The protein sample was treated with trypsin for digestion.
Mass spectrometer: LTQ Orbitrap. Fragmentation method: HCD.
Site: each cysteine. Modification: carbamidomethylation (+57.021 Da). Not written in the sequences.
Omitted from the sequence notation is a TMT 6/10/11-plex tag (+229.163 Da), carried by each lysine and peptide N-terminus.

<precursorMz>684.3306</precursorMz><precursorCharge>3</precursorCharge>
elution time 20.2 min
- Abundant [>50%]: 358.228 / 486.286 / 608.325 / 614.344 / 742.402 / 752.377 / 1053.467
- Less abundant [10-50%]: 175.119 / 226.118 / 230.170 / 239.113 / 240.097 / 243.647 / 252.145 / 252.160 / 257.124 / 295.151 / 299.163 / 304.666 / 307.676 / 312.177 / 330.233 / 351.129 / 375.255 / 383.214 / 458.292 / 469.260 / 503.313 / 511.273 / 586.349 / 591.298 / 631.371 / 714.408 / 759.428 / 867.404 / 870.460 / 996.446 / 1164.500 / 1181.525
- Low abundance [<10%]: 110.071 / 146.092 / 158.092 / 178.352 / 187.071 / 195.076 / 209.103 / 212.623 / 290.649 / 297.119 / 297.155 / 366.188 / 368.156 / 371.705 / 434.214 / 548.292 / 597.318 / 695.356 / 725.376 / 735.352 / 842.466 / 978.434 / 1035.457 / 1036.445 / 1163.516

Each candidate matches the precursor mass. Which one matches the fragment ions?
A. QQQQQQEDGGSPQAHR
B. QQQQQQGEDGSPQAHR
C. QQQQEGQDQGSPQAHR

B.

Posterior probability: 99%
Fragment assignments: Imm-H 110.07; y1-NH3 158.09; y1 175.12; internal GE 187.07; internal AH 209.10; internal PQ 226.12; intact tag 230.17; internal QQ 257.12; y2-NH3 295.15; internal PQA 297.16; y5++ 304.67; y2 312.18; a1 330.23; b1 358.23; y3-NH3 366.19; y3 383.21; internal PQAH 434.21; a2 458.29; b2-NH3 469.26; b2 486.29; y4 511.27; a3 586.35; y5-NH3 591.30; b3-NH3 597.32; y5 608.33; b3 614.34; y6 695.36; a4 714.41; b4-NH3 725.38; y7-NH3 735.35; b4 742.40; y7 752.38; a5 842.47; y8 867.40; b5 870.46; y9-H2O 978.43; y9 996.45; y10-H2O 1035.46; y10-NH3 1036.45; y10 1053.47; y11-H2O 1163.52; y11-NH3 1164.50; y11 1181.53